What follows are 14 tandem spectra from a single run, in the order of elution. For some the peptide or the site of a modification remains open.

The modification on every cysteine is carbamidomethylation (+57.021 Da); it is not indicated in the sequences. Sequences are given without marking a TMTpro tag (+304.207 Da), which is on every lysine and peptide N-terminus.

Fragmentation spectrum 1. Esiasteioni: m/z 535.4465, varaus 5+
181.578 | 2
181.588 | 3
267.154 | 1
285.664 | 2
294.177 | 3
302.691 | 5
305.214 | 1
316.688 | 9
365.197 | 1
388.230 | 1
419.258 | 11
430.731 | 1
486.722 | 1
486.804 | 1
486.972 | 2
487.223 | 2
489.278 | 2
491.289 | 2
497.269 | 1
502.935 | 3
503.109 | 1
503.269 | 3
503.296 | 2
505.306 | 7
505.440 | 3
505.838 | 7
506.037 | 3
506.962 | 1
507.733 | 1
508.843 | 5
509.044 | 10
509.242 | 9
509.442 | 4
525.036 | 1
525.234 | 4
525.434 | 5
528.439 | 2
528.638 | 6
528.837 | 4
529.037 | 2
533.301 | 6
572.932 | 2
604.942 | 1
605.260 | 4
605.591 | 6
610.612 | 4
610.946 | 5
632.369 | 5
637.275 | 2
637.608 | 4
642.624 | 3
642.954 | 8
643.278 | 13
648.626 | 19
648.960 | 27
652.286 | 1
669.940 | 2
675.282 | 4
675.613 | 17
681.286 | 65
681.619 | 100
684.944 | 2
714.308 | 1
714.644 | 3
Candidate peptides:
1. NNVNNSEHMREHS[Phospho]NHTVNR: 65%
2. NNVNNS[Phospho]EHMREHSNHTVNR: 20%
Ion assignments (first sequence): 305.214 [cleaved tag], 388.230 [y3], 419.258 [b1], 489.278 [y4], 505.306 [a2], 533.301 [b2], 605.260 [y14³⁺], 605.591 [y14³⁺ M+1], 632.369 [b3], 681.286 [y16³⁺], 681.619 [y16³⁺ M+1], 714.308 [y17³⁺], 714.644 [y17³⁺ M+1]

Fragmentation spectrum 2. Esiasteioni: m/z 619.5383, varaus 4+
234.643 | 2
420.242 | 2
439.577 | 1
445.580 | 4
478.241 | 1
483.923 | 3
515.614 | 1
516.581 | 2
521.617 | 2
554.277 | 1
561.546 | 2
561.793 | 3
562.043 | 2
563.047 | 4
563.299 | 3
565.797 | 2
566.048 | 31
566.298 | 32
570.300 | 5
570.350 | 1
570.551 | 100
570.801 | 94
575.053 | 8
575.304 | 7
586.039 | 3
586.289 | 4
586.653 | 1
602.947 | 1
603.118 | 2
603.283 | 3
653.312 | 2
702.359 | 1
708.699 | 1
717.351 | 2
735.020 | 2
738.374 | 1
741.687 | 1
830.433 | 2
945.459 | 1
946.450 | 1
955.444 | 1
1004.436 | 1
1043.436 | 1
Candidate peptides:
1. DNNS[Phospho]IDKS[Phospho]SYDRHR: 40%
2. DNNS[Phospho]IDKSS[Phospho]YDRHR: 30%
3. DNNS[Phospho]IDKSSY[Phospho]DRHR: 20%
Ion assignments (first sequence): 234.643 [y3²⁺], 420.242 [b1], 478.241 [y8³⁺], 516.581 [y9³⁺], 554.277 [y10³⁺], 717.351 [b4-H3PO4], 738.374 [b7²⁺], 830.433 [b5-H3PO4], 945.459 [b6-H3PO4], 955.444 [b11-H3PO4²⁺], 1004.436 [b11²⁺], 1043.436 [b6]

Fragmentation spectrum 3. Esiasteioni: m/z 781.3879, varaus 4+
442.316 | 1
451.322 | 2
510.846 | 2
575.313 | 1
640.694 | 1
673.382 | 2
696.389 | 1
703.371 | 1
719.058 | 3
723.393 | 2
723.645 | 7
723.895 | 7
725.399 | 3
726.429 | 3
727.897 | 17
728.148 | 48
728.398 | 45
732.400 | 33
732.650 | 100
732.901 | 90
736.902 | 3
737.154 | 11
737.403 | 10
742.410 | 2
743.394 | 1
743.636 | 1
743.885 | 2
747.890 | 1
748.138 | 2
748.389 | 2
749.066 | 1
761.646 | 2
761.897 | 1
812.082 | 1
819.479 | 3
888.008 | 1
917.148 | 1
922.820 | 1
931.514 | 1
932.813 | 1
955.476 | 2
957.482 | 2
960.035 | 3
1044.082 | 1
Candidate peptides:
1. NS[Phospho]SQHS[Phospho]VGSHSVSSQEHKK: 40%
2. NSS[Phospho]QHS[Phospho]VGSHSVSSQEHKK: 35%
3. NS[Phospho]SQHSVGS[Phospho]HSVSSQEHKK: 5%
Ion assignments (first sequence): 442.316 [y2²⁺], 451.322 [y1], 510.846 [y3²⁺], 575.313 [b3-H3PO4], 673.382 [y13³⁺], 703.371 [b4-H3PO4], 726.429 [y7²⁺], 819.479 [y9²⁺], 888.008 [y10²⁺], 960.035 [y12²⁺], 1044.082 [y14-H3PO4²⁺]

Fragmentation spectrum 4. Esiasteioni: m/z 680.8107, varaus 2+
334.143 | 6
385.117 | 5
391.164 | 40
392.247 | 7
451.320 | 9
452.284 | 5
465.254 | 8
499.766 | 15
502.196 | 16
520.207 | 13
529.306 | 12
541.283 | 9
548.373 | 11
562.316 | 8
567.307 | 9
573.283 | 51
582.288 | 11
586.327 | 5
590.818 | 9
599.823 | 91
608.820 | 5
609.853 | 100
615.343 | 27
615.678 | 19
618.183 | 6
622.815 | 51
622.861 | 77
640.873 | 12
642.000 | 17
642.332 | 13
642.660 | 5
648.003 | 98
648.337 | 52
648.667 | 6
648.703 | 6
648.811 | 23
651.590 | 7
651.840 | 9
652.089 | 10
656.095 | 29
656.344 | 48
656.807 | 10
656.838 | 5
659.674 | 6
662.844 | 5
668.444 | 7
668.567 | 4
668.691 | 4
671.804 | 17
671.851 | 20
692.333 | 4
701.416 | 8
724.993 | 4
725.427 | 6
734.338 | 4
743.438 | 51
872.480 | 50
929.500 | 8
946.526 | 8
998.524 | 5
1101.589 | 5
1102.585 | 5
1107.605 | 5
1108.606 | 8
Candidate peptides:
1. SHTIEGS[Phospho]M[Oxidation]V: 99%
Molecular formula: C47[13C]7H91N12[15N]2O22PS; Monoisotopic mass: 1359.6066 Da; Residues the ladder does not order: T3-I4, S7-V9
Ion assignments: 334.143 [y3-H3PO4], 391.164 [y4-H3PO4], 392.247 [b1], 465.254 [b6²⁺], 499.766 [b7-H3PO4²⁺], 520.207 [y5-H3PO4], 529.306 [b2], 573.283 [b8-H3PO4²⁺], 618.183 [y5], 648.811 [precursor-CH4SO²⁺], 671.804 [precursor-H2O²⁺], 725.427 [b4-H2O], 734.338 [y7-H3PO4], 743.438 [b4], 872.480 [b5], 929.500 [b6], 998.524 [b7-H3PO4]

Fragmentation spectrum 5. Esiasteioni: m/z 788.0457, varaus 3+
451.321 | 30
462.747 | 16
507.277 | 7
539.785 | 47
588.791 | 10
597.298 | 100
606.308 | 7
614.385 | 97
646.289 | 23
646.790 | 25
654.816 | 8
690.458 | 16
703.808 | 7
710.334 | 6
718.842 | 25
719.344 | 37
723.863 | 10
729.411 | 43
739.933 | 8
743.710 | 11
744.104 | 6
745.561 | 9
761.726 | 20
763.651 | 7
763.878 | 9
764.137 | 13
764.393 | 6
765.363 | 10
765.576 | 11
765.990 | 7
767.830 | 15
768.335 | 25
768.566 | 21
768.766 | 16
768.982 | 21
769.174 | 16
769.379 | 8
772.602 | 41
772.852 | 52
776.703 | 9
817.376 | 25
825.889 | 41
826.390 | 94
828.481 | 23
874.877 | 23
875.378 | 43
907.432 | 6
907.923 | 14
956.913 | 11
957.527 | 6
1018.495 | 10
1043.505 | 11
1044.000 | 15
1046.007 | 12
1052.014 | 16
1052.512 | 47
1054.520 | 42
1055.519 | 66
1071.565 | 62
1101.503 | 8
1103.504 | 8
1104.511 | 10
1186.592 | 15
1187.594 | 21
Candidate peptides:
1. YGRNEAT[Phospho]DNEVDYK: 99%
Molecular formula: C86[13C]14H155N22[15N]4O37P; Monoisotopic mass: 2361.1135 Da; Residues the ladder does not order: Y1-E5, A6-T7
Ion assignments: 451.321 [y1], 462.747 [b5²⁺], 539.785 [b7-H3PO4²⁺], 597.298 [b8-H3PO4²⁺], 614.385 [y2], 646.289 [b8²⁺], 646.790 [b8²⁺ M+1], 718.842 [b10-H3PO4²⁺], 719.344 [b10-H3PO4²⁺ M+1], 729.411 [y3], 767.830 [b10²⁺], 768.335 [b10²⁺ M+1], 825.889 [b12-H3PO4²⁺], 828.481 [y4], 874.877 [b12²⁺], 875.378 [b12²⁺ M+1], 957.527 [y5], 1071.565 [y6], 1186.592 [y7], 1187.594 [y7 M+1]

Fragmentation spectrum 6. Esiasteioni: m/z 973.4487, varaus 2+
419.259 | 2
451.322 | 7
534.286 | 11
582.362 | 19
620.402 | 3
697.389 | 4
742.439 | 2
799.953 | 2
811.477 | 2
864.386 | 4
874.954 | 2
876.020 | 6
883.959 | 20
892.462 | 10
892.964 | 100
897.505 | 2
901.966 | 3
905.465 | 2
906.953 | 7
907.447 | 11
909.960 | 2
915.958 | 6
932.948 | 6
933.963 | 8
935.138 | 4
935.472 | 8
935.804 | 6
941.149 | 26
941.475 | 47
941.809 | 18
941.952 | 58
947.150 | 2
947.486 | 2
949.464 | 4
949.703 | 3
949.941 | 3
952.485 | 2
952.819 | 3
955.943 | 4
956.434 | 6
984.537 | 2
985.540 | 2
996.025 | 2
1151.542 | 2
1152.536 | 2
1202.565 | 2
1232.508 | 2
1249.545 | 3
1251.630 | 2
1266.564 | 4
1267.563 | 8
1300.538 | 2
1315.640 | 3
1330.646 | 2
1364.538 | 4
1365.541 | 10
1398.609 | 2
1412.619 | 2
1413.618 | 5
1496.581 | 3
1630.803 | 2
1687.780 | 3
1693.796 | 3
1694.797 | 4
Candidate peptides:
1. NDM[Oxidation]NS[Phospho]SSLDMK: 90%
Molecular formula: C63[13C]14H131N16[15N]4O31PS2; Monoisotopic mass: 1944.8819 Da; Residues the ladder does not order: M3-N4, S7-L8
Ion assignments: 419.259 [b1], 451.322 [y1], 534.286 [b2], 582.362 [y2], 697.389 [y3], 864.386 [b5-H3PO4], 897.505 [y5], 984.537 [y6], 985.540 [y6 M+1], 1151.542 [y7], 1152.536 [y7 M+1], 1266.564 [b9-H3PO4], 1300.538 [b9-CH4SO], 1364.538 [b9], 1412.619 [y9]

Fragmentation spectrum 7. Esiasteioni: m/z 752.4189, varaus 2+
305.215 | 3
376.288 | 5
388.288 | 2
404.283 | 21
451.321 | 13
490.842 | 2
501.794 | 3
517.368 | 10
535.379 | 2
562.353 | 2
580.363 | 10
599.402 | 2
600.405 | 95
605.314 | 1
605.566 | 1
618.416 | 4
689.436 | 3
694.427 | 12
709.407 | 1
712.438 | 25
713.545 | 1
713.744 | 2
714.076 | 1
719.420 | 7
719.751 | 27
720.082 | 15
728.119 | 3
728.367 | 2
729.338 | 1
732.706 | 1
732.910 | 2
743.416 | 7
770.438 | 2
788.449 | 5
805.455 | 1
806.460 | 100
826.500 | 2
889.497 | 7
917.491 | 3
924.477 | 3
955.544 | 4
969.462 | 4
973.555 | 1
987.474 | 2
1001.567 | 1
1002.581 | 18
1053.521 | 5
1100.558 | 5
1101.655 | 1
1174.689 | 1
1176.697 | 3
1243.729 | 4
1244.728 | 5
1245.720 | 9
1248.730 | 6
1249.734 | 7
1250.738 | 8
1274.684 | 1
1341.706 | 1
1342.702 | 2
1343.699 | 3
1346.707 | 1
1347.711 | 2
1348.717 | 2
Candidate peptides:
1. VLT[Phospho]PEEK: 99%
Molecular formula: C52[13C]14H113N10[15N]4O22P; Monoisotopic mass: 1502.8243 Da; Residues the ladder does not order: none
Ion assignments: 305.215 [cleaved tag], 376.288 [a1], 404.283 [b1], 451.321 [y1], 501.794 [y6-H3PO4²⁺], 517.368 [b2], 562.353 [y2-H2O], 580.363 [y2], 600.405 [b3-H3PO4], 709.407 [y3], 743.416 [precursor-H2O²⁺], 788.449 [y4-H2O], 806.460 [y4], 826.500 [b5-H3PO4], 889.497 [y5-H3PO4], 924.477 [b5], 955.544 [b6-H3PO4], 969.462 [y5-H2O], 987.474 [y5], 1002.581 [y6-H3PO4], 1053.521 [b6], 1100.558 [y6]

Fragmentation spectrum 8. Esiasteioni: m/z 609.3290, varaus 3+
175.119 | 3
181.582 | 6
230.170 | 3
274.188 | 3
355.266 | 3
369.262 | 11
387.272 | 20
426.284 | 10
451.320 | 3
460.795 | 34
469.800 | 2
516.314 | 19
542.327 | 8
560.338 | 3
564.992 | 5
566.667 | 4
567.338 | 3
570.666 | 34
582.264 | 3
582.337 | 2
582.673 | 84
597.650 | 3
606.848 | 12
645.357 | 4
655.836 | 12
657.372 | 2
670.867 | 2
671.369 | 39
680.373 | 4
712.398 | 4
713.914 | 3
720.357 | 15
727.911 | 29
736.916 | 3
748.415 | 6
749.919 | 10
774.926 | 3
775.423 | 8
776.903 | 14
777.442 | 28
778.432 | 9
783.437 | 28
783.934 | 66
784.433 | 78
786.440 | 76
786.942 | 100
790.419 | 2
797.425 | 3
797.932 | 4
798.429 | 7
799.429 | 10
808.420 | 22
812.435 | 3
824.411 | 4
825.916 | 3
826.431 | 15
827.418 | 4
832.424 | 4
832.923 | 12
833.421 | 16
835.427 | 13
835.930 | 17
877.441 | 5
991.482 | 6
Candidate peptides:
1. KNS[Phospho]YEELVR: 99%
Molecular formula: C65[13C]14H131N16[15N]4O26P; Monoisotopic mass: 1824.9632 Da; Residues the ladder does not order: none
Ion assignments: 175.119 [y1], 274.188 [y2], 369.262 [b1²⁺], 387.272 [y3], 426.284 [b2²⁺], 460.795 [b3-H3PO4²⁺], 516.314 [y4], 542.327 [b4-H3PO4²⁺], 606.848 [b5-H3PO4²⁺], 645.357 [y5], 655.836 [b5²⁺], 671.369 [b6-H3PO4²⁺], 720.357 [b6²⁺], 727.911 [b7-H3PO4²⁺], 776.903 [b7²⁺], 777.442 [b8-H3PO4²⁺], 808.420 [y6], 826.431 [b8²⁺], 877.441 [y7-H3PO4], 991.482 [y8-H3PO4]

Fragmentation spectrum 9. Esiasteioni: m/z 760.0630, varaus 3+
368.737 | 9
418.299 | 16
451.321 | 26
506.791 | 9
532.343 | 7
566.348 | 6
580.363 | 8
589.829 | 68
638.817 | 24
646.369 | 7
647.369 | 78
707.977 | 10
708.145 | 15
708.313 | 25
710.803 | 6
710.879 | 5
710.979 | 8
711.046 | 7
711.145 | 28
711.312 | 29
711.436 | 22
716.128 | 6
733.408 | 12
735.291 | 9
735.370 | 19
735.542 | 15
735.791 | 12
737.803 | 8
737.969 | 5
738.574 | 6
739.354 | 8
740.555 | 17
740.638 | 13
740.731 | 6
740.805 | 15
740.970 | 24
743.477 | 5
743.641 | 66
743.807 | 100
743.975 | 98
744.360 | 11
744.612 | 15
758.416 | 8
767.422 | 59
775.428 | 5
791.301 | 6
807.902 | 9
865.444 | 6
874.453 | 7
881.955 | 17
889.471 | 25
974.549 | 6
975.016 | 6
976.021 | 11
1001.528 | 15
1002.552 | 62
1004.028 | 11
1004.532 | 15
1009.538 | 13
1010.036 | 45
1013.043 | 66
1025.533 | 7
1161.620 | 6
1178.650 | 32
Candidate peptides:
1. INDQNIPS[Phospho]FEREK: 99%
Molecular formula: C84[13C]14H159N22[15N]4O33P; Monoisotopic mass: 2277.1652 Da; Residues the ladder does not order: P7-S8, F9-E10
Ion assignments: 368.737 [y3²⁺], 418.299 [b1], 451.321 [y1], 506.791 [y5²⁺], 532.343 [b2], 580.363 [y2], 589.829 [y7-H3PO4²⁺], 638.817 [y7²⁺], 646.369 [y8-H3PO4²⁺], 647.369 [b3], 767.422 [y10-H3PO4²⁺], 775.428 [b4], 807.902 [y10-NH3²⁺], 865.444 [b12-H3PO4²⁺], 881.955 [y12-H3PO4²⁺], 889.471 [b5], 1002.552 [b6], 1178.650 [y7-H3PO4]

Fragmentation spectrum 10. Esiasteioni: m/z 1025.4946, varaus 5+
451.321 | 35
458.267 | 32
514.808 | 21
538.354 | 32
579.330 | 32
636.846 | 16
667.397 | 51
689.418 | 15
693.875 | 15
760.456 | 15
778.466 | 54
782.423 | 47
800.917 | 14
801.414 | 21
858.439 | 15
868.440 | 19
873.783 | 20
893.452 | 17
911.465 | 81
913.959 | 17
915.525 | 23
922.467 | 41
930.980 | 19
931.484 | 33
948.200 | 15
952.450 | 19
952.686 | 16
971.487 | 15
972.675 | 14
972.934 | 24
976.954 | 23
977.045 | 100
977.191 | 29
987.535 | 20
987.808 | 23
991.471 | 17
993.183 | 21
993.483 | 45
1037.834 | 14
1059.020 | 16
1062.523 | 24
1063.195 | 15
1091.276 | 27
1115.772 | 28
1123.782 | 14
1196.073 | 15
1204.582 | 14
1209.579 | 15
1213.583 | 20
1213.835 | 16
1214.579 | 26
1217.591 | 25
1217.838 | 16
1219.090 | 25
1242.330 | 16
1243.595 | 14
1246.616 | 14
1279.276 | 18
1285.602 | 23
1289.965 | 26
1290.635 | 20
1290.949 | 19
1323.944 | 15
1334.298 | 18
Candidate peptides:
1. ITSTAHLENNTNNQGNGKDEYAS[Phospho]DTLLQDEHLEDESK: 60%
2. ITSTAHLENNTNNQGNGKDEY[Phospho]ASDTLLQDEHLEDESK: 10%
3. ITSTAHLENNT[Phospho]NNQGNGKDEYASDTLLQDEHLEDESK: 10%
4. ITSTAHLENNTNNQGNGKDEYASDT[Phospho]LLQDEHLEDESK: 10%
Ion assignments (first sequence): 451.321 [y1], 458.267 [b6²⁺], 514.808 [b7²⁺], 538.354 [y2], 579.330 [b8²⁺], 667.397 [y3], 689.418 [b4-H2O], 760.456 [b5-H2O], 778.466 [b5], 782.423 [y4], 800.917 [b12²⁺], 801.414 [b12²⁺ M+1], 893.452 [y5-H2O], 911.465 [y5], 915.525 [b6], 922.467 [y13-NH3²⁺], 930.980 [y13²⁺], 931.484 [y13²⁺ M+1], 1204.582 [y18-H3PO4²⁺]

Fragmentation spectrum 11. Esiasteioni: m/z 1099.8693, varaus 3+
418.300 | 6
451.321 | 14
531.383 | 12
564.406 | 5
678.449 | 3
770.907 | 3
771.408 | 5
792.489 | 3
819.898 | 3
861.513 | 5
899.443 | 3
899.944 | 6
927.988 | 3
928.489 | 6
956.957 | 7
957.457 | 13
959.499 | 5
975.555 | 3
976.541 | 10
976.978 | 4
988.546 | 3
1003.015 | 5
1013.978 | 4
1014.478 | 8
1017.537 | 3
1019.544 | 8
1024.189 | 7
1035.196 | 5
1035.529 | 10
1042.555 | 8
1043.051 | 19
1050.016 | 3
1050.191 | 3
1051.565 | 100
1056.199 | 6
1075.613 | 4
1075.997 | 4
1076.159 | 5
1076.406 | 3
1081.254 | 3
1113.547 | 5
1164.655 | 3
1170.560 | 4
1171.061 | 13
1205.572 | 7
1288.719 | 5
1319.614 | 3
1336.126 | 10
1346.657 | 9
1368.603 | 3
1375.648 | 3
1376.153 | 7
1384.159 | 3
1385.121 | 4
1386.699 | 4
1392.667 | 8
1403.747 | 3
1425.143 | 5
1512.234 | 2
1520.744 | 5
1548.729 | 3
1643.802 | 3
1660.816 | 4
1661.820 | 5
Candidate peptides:
1. ILPACEENDNSIHDNVVNS[Phospho]NNIK: 99%
Molecular formula: C123[13C]14H224N35[15N]4O50PS; Monoisotopic mass: 3296.5994 Da; Residues the ladder does not order: P3-E6, E7-D9, N10-I12, V16-N18
Ion assignments: 418.300 [b1], 451.321 [y1], 531.383 [b2], 564.406 [y2], 678.449 [y3], 792.489 [y4], 861.513 [y5-H3PO4], 899.443 [b13²⁺], 956.957 [b14²⁺], 957.457 [b14²⁺ M+1], 959.499 [y5], 975.555 [y6-H3PO4], 988.546 [b6], 1013.978 [b15²⁺], 1014.478 [b15²⁺ M+1], 1346.657 [b9], 1643.802 [b12-NH3], 1660.816 [b12], 1661.820 [b12 M+1]

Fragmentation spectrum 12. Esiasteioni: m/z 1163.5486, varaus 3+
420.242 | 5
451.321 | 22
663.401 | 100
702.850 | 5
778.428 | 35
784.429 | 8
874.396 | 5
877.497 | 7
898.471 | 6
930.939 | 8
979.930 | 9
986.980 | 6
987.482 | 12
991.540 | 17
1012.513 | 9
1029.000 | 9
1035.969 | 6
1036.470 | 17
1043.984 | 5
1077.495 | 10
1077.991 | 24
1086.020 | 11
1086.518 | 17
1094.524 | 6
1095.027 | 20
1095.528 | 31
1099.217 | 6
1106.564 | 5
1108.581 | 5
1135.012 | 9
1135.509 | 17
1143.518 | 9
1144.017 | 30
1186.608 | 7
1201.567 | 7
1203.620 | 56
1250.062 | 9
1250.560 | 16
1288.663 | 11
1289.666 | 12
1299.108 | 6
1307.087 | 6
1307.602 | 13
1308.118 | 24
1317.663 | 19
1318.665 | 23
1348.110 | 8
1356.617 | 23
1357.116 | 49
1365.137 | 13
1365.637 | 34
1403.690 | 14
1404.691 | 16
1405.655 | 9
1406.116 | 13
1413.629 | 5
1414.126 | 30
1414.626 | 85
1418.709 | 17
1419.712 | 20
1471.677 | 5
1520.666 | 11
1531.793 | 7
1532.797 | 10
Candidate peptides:
1. DHNINNIYDS[Phospho]NCLLTNPDNVDPDK: 99%
Molecular formula: C132[13C]14H229N36[15N]4O54PS; Monoisotopic mass: 3487.6212 Da; Residues the ladder does not order: H2-I4, I7-Y8, S10-L13, P22-D23
Ion assignments: 420.242 [b1], 451.321 [y1], 663.401 [y3], 778.428 [y4], 784.429 [b4], 877.497 [y5], 898.471 [b5], 986.980 [b14-H3PO4²⁺], 987.482 [b14-H3PO4²⁺ M+1], 991.540 [y6], 1012.513 [b6], 1035.969 [b14²⁺], 1077.495 [b15-H2O²⁺], 1077.991 [b15-H2O²⁺ M+1], 1094.524 [b16-H3PO4²⁺], 1106.564 [y7], 1108.581 [b7-NH3], 1143.518 [b16²⁺], 1203.620 [y8], 1288.663 [b8], 1289.666 [b8 M+1], 1317.663 [y9], 1318.665 [y9 M+1], 1403.690 [b9], 1404.691 [b9 M+1], 1413.629 [b21²⁺], 1418.709 [y10], 1419.712 [y10 M+1], 1531.793 [y11], 1532.797 [y11 M+1]

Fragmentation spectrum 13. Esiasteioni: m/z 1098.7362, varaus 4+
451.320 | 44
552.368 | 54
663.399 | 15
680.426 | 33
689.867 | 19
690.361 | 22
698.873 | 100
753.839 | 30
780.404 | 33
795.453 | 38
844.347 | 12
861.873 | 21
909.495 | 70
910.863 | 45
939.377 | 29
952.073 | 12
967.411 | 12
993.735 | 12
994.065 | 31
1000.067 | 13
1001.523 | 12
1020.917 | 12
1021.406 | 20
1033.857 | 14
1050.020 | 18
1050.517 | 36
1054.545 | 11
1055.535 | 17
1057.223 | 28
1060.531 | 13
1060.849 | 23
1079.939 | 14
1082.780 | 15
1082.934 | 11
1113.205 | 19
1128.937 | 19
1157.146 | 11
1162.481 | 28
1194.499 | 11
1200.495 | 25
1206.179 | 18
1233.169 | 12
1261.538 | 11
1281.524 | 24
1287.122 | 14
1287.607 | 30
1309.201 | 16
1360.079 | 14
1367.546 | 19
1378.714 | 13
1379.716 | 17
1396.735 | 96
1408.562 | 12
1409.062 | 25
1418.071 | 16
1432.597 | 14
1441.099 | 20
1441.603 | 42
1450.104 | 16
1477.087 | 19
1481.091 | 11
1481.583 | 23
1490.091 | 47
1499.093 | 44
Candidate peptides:
1. EFHS[Phospho]SHTNS[Phospho]ITNGYTDTFNNTYPNIYNDQTK: 20%
2. EFHS[Phospho]S[Phospho]HTNSITNGYTDTFNNTYPNIYNDQTK: 15%
3. EFHSS[Phospho]HTNS[Phospho]ITNGYTDTFNNTYPNIYNDQTK: 15%
4. EFHS[Phospho]SHT[Phospho]NSITNGYTDTFNNTYPNIYNDQTK: 5%
Ion assignments (first sequence): 451.320 [y1], 552.368 [y2], 663.399 [y3-NH3], 680.426 [y3], 689.867 [y9-H2O²⁺], 690.361 [y9-NH3²⁺], 698.873 [y9²⁺], 753.839 [b10-H3PO4²⁺], 780.404 [y10²⁺], 795.453 [y4], 844.347 [b11-H2O²⁺], 909.495 [y5], 1054.545 [y6-H2O], 1055.535 [y6-NH3], 1379.716 [y9-NH3], 1396.735 [y9], 1408.562 [b21-NH3²⁺], 1409.062 [b21-NH3²⁺ M+1], 1490.091 [b22-NH3²⁺]

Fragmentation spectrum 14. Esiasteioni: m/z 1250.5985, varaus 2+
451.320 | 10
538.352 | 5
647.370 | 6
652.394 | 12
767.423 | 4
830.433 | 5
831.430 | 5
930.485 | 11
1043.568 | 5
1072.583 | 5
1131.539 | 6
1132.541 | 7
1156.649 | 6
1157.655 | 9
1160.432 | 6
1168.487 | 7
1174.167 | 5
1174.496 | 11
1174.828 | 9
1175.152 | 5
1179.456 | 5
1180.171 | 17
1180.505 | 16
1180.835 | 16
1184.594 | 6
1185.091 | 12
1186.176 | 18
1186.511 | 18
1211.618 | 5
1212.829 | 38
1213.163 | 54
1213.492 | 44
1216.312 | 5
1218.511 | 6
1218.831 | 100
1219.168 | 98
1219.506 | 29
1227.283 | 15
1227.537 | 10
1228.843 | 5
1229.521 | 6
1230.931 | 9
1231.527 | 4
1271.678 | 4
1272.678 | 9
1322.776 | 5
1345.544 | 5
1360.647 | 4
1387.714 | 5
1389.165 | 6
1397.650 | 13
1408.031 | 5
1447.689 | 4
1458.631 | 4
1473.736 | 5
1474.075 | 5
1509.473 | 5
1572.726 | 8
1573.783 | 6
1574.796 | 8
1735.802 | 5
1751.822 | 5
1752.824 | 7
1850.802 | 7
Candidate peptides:
1. ENVNS[Phospho]WDDIIYDNSK: 90%
Molecular formula: C94[13C]14H165N22[15N]4O39P; Monoisotopic mass: 2499.1816 Da; Residues the ladder does not order: E1-V3, N4-D7
Ion assignments: 451.320 [y1], 538.352 [y2], 647.370 [b3], 652.394 [y3], 767.423 [y4], 830.433 [b5-H3PO4], 831.430 [b5-H3PO4 M+1], 930.485 [y5], 1043.568 [y6], 1131.539 [b7-H3PO4], 1132.541 [b7-H3PO4 M+1], 1156.649 [y7], 1229.521 [b7], 1271.678 [y8]

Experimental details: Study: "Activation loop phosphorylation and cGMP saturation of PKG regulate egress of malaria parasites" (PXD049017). Sampled organism(s): Plasmodium falciparum 3D7. The study examines how stimulation loop phosphorylation (T695) and cGMP binding regulate the Plasmodium falciparum cGMP-dependent protein kinase PKG during egress. Schizonts from a PKG-GFP control line and rapamycin-treated T695A and T695E mutant lines were synchronised with compound 2, released for 15 minutes, and profiled by TMTpro 18-plex phosphoproteomics. All conditions are mixed in each run. Sample conditions: strain: 3D7; material: schizonts; treatment: compound 2 for 2 h then washout for 15 min; extract: phosphopeptides (SMOAC TiO2 and Fe-NTA), high pH reversed-phase fraction; tmt mix: PKG-GFP control, pkg T695A and pkg T695E lines (rapamycin treated), 3 biological x 2 technical replicates; fraction: 4. Digestion of the proteins employed trypsin. Mass spectrometer: Orbitrap Eclipse. Fragmentation method: CID.